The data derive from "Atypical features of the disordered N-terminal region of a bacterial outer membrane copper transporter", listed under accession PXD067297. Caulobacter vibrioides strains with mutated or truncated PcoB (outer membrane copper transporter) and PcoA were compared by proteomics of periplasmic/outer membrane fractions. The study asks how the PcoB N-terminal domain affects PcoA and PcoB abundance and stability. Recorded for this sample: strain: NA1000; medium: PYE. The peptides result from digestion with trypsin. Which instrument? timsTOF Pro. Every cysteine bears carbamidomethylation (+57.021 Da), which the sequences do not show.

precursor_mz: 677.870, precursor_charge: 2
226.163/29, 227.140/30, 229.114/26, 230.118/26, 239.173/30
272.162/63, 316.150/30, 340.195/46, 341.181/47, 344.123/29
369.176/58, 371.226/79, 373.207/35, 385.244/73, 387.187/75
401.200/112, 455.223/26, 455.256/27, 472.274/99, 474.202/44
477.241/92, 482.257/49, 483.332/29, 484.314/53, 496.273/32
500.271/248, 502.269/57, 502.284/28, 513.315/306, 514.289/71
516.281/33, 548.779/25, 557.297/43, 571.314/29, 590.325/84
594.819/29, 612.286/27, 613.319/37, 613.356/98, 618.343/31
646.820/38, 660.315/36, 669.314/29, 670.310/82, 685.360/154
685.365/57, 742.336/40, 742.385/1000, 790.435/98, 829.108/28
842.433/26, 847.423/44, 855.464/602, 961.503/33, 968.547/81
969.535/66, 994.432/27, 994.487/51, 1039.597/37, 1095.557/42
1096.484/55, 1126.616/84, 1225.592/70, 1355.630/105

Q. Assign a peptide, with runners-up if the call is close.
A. VESALIGGDPVAAR
Estimated probability: 0.99

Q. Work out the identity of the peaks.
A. y8 = 742.385 | y9 = 855.464 | y5 = 513.315 | b5 = 500.271 | y7 = 685.360 | internal ESAL = 401.200 | a5 = 472.274 | b6 = 613.356 | y12 = 1126.616 | y10 = 968.547 | b4 = 387.187 | internal SALI = 385.244 | internal SAL = 272.162 | b4-H2O = 369.176 | b5-H2O = 482.257 | y11 = 1039.597 | b3 = 316.150 | b9 = 842.433